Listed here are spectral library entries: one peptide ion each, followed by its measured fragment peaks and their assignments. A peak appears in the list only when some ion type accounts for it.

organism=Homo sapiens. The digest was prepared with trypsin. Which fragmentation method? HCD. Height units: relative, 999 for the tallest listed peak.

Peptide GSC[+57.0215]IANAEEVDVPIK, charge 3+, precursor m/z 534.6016
357.251|999 y3
102.056|459 imm(E)
147.113|439 y1
799.458|395 y7
571.347|357 y5
456.319|334 y4
670.416|307 y6
129.103|248 y1-H2O
287.081|217 b3-H2O
130.087|189 y1-NH3
305.092|187 b3
133.044|162 imm(C(cam))
260.197|150 y2
183.150|149 internal-PI-CO
211.145|131 internal-PI
186.088|123 internal-AN
201.087|119 internal-AE
145.061|118 b2
674.295|97 b7
657.269|97 b7-NH3
418.176|92 b4
Probability correct: 0.99

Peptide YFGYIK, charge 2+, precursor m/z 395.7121
136.077|999 imm(Y)
283.146|319 a2
480.285|253 y4
120.082|246 imm(F)
368.163|181 b3
147.114|153 y1
627.352|144 y5
129.103|143 y1-H2O
260.198|137 y2
130.087|92 y1-NH3
221.094|78 internal-GY
193.099|65 internal-GY-CO
242.188|38 y2-H2O
423.262|26 y3
311.141|11 b2
Probability correct: 0.98